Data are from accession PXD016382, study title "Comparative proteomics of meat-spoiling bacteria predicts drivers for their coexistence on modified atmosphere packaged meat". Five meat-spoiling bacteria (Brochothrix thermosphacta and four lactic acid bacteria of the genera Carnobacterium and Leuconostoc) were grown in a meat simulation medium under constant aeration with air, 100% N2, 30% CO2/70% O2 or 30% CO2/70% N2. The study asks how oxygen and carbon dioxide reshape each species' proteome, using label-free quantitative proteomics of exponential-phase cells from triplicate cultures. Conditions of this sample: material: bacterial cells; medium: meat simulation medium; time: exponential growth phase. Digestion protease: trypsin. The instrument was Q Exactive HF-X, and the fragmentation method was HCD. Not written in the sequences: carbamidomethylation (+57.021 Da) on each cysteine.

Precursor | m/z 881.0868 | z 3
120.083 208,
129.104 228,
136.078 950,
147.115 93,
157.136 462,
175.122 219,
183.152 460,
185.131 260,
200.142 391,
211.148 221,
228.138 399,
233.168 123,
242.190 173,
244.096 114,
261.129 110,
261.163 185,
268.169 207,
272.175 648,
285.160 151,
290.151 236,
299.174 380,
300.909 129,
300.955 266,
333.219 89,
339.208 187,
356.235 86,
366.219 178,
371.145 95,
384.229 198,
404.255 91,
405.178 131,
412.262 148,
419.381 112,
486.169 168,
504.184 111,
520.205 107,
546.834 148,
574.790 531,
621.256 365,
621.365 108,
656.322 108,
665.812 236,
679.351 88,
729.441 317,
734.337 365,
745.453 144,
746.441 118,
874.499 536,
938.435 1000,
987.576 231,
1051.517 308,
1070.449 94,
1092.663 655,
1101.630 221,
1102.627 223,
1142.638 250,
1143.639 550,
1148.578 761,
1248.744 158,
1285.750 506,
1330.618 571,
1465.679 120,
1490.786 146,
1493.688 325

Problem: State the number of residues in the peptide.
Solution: The peptide has 22 residues.

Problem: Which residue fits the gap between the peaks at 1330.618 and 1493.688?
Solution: Gap: 163.070 | Match: tyrosine (Y) | Residue mass: 163.063

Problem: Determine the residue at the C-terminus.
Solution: Arginine, R.

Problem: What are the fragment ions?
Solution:
m/z 175.122: y1
m/z 290.151: y2
m/z 405.178: y3
m/z 520.205: y4
m/z 621.256: y5
m/z 734.337: y6
m/z 938.435: y8
m/z 1051.517: y9
m/z 1148.578: y10
m/z 574.790: y10^2
m/z 656.322: y11^2
m/z 261.163: b2
m/z 1330.618: b11
m/z 665.812: b11^2
m/z 1493.688: b12
m/z 356.235: b3-H2O
m/z 233.168: a2
m/z 1465.679: a12
m/z 268.169: internal-PIG
m/z 120.083: F immonium
m/z 136.078: Y immonium

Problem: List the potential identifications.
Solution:
1. IFILHMDDTEDYPIGFLTDDDR, 0.99

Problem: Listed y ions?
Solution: y1, y2, y3, y4, y5, y6, y8, y9, y10 and y11.

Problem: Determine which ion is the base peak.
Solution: The ion y8 accounts for m/z 938.435: the last 8 residues (GFLTDDDR), charge 1+.

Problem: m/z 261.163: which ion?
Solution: m/z 261.163 is b2: the first 2 residues (IF), charge 1+.

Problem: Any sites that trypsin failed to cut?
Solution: No missed cleavages.